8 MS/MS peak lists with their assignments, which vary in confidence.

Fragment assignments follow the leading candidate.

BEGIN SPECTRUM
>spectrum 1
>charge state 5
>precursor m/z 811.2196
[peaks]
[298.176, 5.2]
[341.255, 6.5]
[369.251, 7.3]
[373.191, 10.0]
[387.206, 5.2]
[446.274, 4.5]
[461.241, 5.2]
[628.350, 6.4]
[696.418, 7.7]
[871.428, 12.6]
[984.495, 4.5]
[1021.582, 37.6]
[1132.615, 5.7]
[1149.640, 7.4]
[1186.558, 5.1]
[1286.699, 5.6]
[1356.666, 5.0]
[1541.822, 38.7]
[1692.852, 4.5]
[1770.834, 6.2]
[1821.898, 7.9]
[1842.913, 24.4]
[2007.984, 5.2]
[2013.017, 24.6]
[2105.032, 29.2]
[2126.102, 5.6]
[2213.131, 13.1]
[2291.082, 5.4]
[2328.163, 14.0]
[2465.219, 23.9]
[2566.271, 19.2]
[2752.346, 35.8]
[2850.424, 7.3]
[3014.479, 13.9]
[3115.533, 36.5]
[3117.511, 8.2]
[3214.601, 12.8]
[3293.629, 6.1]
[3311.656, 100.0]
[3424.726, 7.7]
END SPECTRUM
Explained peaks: 298.176 internal PVT, 341.255 a4, 369.251 b4, 373.191 internal LMQ, 387.206 internal VWT, 446.274 y4, 461.241 internal PVTY, 628.350 b6, 696.418 y6, 1021.582 y9, 1132.615 y10-NH3, 1149.640 y10, 1286.699 y11, 1541.822 y14, 1842.913 y17, 2013.017 y19, 2126.102 y20, 2213.131 y21, 2328.163 y22, 2465.219 y23, 2566.271 y24, 2752.346 y25, 3014.479 y27, 3115.533 y28, 3214.601 y29, 3293.629 y30-H2O, 3311.656 y30, 3424.726 y31
Shortlist:
  LAALMQLPVTYVWTHDSIGLGEDGPTHQPVEHLSALR | 99%
Molecular formula: C182H283N49O54S | Precursor mass error: -0.2 ppm | Matched intensity: 83% | Cleavages seen: 20 of 36 | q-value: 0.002

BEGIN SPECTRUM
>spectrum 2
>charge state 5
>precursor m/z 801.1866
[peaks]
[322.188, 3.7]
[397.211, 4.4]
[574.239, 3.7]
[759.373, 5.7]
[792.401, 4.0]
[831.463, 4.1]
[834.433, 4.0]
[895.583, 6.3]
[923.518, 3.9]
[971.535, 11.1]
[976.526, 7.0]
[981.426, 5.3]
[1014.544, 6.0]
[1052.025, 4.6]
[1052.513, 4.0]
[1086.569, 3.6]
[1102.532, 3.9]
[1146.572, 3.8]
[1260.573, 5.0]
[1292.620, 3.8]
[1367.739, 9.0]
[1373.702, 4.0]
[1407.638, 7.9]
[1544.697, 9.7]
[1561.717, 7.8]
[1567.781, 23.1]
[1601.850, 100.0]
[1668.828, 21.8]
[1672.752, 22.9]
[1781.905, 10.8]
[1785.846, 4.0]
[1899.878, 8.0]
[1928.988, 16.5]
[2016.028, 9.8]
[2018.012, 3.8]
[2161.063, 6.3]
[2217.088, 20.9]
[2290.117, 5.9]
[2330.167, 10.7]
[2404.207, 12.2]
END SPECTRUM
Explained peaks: 322.188 internal HAI, 574.239 b12++, 1052.025 y18++, 1052.513 y9, 1260.573 b13, 1407.638 b14, 1544.697 b15, 1567.781 y13, 1668.828 y14, 1672.752 b16, 1781.905 y15, 1785.846 b17, 1899.878 b18, 1928.988 y16, 2016.028 y17, 2217.088 y19, 2330.167 y20
Shortlist:
  AAEHAGDDATHAIFHQLNSSFITPFDREDIYNLASK | 90%
Molecular formula: C177H261N49O58 | Precursor mass error: -0.3 ppm | Matched intensity: 45% | Cleavages seen: 13 of 35 | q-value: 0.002

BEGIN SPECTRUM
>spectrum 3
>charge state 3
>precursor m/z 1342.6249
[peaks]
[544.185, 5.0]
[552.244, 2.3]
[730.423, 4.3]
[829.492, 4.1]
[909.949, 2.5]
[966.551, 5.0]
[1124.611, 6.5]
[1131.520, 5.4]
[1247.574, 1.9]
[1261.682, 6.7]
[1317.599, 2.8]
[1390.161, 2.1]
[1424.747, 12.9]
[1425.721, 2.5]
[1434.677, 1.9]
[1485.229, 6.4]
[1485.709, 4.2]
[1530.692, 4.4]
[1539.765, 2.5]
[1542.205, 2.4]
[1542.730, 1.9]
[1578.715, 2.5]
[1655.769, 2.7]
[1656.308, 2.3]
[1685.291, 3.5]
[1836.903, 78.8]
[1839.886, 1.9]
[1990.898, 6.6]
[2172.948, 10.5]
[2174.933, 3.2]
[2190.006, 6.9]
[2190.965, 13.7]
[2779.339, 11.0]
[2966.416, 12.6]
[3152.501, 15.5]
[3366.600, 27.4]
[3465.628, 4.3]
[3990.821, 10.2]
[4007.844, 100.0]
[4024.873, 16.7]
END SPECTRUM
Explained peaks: 544.185 b5-NH3, 730.423 y8, 829.492 y9, 909.949 y18-H2O++, 966.551 y10, 1124.611 y12, 1261.682 y13, 1390.161 y26++, 1424.747 y14, 1539.765 y15, 1836.903 y18, 2172.948 b21-NH3, 2779.339 y26, 3366.600 y33
Shortlist:
  QSANC(+57.02)VGGVADTSPGAWRPYDPAEDYHGTHVAGTIAAAR | 90%
Molecular formula: C172H257N53O58S | Precursor mass error: +0.4 ppm | Matched intensity: 43% | Cleavages seen: 10 of 38 | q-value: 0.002

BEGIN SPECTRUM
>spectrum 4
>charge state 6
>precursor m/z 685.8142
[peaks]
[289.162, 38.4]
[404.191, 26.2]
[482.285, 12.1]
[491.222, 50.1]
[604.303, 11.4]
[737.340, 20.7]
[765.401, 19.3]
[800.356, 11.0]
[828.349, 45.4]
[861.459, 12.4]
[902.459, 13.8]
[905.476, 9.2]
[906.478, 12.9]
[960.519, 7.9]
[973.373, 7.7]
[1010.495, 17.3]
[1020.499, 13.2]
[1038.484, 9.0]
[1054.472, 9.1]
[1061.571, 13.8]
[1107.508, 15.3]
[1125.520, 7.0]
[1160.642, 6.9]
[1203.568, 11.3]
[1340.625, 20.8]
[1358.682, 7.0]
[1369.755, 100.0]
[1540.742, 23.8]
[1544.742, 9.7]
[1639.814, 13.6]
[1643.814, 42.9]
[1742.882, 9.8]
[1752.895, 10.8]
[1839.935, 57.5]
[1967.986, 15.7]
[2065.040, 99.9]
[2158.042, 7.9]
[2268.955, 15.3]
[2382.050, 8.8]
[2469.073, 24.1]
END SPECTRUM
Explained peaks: 289.162 y3, 404.191 y4, 491.222 y5, 604.303 y6, 800.356 a7, 828.349 b7, 1010.495 a9, 1038.484 b9, 1054.472 y10, 1107.508 b10-H2O, 1125.520 b10
Shortlist:
  IC(+57.02)THVGC(+57.02)PISLYEQQTHHVLC(+57.02)PC(+57.02)HQSTFDLSDGGR | 60%

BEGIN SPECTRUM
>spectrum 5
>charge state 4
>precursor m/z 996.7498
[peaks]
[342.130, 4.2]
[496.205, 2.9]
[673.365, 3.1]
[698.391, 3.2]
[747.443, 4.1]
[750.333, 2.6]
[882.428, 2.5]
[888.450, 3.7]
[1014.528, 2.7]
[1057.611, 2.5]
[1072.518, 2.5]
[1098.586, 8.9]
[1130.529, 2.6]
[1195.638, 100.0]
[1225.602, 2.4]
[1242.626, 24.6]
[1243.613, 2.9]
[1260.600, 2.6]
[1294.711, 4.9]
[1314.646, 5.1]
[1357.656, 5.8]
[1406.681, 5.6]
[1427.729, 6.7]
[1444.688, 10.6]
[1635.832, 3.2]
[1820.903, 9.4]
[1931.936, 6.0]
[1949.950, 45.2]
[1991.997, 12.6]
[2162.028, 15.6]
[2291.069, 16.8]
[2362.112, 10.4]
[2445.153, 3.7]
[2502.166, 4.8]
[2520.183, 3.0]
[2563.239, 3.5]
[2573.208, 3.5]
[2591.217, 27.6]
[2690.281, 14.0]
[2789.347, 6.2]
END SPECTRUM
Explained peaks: 342.130 internal EPD, 698.391 internal PPIYQV, 882.428 b7-H2O, 888.450 y7, 1072.518 b19-H2O++, 1098.586 y9, 1130.529 b9, 1195.638 y10, 1225.602 b34+++, 1243.613 b10, 1260.600 b23++, 1294.711 y11, 1314.646 b11, 1427.729 b12, 1635.832 b14, 1820.903 b16, 1931.936 b17-H2O, 1949.950 b17, 2162.028 b19, 2291.069 b20, 2362.112 b21, 2445.153 b22-H2O, 2502.166 b23-H2O, 2520.183 b23, 2563.239 a24, 2573.208 b24-H2O, 2591.217 b24, 2690.281 b25, 2789.347 b26
Shortlist:
  EQRPQNFETLAIHAGQEPDEATGAVVPPIYQVSTYK | 90%
Molecular formula: C177H271N47O58 | Precursor mass error: -0.0 ppm | Matched intensity: 81% | Cleavages seen: 17 of 35 | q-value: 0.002

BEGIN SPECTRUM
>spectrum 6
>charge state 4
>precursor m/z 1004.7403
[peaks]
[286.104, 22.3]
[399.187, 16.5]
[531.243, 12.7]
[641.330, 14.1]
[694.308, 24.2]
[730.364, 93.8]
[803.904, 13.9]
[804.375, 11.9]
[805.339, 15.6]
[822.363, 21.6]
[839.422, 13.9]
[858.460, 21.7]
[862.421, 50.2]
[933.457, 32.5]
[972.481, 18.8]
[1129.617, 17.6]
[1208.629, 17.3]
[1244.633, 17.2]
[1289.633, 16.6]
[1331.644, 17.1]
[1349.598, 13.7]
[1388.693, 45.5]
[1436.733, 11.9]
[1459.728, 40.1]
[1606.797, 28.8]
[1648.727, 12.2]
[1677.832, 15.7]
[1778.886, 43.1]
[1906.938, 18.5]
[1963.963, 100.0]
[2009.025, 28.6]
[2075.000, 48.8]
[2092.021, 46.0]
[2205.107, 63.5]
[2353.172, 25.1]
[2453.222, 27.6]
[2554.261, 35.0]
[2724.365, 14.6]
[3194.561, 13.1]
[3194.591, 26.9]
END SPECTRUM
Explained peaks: 286.104 b3-H2O, 399.187 b4-H2O, 531.243 b5, 694.308 b6, 730.364 y6, 803.904 y15++, 805.339 b7-NH3, 822.363 b7, 839.422 y16++, 858.460 y7, 1129.617 y10, 1244.633 y11, 1349.598 b14, 1388.693 y13, 1459.728 y14, 1606.797 y15, 1677.832 y16, 1778.886 y17, 1906.938 y18, 1963.963 y19, 2075.000 y20-NH3, 2092.021 y20, 2205.107 y21, 2453.222 y23, 2554.261 y24, 2724.365 y26, 3194.591 y32
Shortlist:
  DTSINYQPTGSGAGITTFLQGQTAFAGSDSALKPEEVEK | 99%
Molecular formula: C174H271N45O64 | Precursor mass error: -0.3 ppm | Matched intensity: 76% | Cleavages seen: 20 of 38 | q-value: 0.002

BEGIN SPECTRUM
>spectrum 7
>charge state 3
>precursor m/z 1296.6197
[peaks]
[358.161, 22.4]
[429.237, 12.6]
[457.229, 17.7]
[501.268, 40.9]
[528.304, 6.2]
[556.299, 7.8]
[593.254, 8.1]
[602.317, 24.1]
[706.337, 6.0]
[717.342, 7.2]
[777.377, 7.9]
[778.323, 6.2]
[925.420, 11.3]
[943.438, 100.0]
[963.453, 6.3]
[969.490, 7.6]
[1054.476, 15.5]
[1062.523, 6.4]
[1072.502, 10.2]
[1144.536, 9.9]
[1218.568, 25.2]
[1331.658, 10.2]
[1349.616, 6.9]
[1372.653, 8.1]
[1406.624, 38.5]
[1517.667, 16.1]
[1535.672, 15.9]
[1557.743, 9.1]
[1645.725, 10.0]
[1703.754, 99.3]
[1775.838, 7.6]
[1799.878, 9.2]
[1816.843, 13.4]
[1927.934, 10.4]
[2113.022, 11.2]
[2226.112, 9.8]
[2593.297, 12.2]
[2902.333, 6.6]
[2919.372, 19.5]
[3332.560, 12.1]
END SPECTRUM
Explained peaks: 358.161 b3, 429.237 a4, 457.229 b4, 501.268 y4, 528.304 a5, 556.299 b5, 602.317 y5, 717.342 y6, 925.420 y8-H2O, 943.438 y8, 969.490 b9, 1054.476 y9-NH3, 1218.568 y10, 1331.658 b12, 1349.616 y11, 1406.624 y12, 1557.743 b14, 1645.725 y14-NH3, 1775.838 y15, 1799.878 b16, 1927.934 b17, 2113.022 b19, 2226.112 b20, 2902.333 y25-NH3, 2919.372 y25, 3332.560 y29
Shortlist:
  LEDVVGQLDPQHPEELQNALQQGMFQPEDTPEQK | 99%
Molecular formula: C167H259N45O60S | Precursor mass error: +1.4 ppm | Matched intensity: 67% | Cleavages seen: 17 of 33 | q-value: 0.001

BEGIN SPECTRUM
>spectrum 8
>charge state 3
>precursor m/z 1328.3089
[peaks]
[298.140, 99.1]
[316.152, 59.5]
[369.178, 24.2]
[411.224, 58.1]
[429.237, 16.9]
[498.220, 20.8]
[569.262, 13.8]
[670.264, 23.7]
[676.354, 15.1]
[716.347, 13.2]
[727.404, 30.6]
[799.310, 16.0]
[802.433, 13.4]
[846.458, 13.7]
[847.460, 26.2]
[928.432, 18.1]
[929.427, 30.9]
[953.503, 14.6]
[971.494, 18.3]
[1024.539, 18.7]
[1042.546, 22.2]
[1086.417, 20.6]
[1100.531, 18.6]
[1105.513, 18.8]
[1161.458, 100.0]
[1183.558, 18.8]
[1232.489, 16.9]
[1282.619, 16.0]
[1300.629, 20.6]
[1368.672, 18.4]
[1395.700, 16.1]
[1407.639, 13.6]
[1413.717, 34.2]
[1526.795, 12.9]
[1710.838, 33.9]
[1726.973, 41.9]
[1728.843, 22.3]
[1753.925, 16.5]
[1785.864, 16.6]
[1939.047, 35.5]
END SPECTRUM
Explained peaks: 298.140 b3-H2O, 316.152 b3, 369.178 internal AEAP, 411.224 b4-H2O, 429.237 b4, 498.220 internal PAEAE, 953.503 b10-H2O, 971.494 b10, 1024.539 b11-H2O, 1042.546 b11, 1161.458 y12, 1232.489 y13, 1710.838 b17-H2O, 1728.843 b17
Shortlist:
  DVTLPSGSTLAIDEETVLLQVVAAQAEAPAEAEGDESAEG | 60%

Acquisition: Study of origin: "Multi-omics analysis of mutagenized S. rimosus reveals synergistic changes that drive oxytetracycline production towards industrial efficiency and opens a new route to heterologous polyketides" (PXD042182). The material is from Streptomyces rimosus subsp. rimosus. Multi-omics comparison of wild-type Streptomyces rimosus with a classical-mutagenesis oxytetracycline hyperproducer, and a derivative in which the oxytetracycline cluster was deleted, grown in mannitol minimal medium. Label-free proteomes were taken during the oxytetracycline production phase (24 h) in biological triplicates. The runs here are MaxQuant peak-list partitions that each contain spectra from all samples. The digest was prepared with trypsin. The experiment used Q Exactive HF as its mass spectrometer. Fragment m/z values are singly charged equivalents where a charge could be assigned, and as recorded otherwise.